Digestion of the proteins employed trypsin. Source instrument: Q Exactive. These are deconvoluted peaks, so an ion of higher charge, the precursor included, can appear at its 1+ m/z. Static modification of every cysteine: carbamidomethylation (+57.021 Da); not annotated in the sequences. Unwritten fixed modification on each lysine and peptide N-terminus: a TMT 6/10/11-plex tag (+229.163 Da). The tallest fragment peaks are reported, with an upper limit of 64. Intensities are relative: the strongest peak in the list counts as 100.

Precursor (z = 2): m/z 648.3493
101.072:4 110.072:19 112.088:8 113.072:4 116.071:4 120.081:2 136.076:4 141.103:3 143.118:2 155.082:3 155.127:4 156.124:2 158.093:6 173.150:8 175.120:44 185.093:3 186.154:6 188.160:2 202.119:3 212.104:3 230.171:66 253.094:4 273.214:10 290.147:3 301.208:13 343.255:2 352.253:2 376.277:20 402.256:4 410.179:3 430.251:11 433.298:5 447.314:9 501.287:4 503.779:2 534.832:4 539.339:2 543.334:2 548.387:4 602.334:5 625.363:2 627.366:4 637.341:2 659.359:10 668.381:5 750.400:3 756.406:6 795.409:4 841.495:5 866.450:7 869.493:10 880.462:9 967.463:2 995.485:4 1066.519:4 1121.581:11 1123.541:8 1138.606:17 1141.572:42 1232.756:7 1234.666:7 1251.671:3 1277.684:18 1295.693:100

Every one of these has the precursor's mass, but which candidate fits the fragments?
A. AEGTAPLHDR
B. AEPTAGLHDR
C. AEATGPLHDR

(C)

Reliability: almost certain
Ion assignments: imm H 110.072, imm R-NH3 112.088, y1-NH3 158.093, y1 175.120, cleaved tag 230.171, a1 273.214, y2 290.147, b1 301.208, a2 402.256, y3-NH3 410.179, b2 430.251, b3 501.287, b8 2+ 503.779, b4 602.334, y5 637.341, b5 659.359, b6 756.406, y7 795.409, a7 841.495, y8 866.450, b7 869.493, y9 995.485, b9 1121.581, p 1295.693